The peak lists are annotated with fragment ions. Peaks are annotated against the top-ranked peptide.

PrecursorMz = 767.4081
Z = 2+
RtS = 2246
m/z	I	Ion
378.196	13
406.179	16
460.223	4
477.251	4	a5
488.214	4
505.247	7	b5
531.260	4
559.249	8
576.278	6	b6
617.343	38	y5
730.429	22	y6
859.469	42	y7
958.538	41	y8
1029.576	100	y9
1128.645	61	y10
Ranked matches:
  [Carbamidomethyl]-GSGFVAVEIPFTPR - 35%
Measured neutral mass: 1532.802 Da

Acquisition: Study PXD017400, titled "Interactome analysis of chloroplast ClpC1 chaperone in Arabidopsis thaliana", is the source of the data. This sample is of Arabidopsis thaliana origin. Sample conditions: material: rosette leaf, StrepTactin affinity eluate. Digested with trypsin. Note that the instrument was Q Exactive.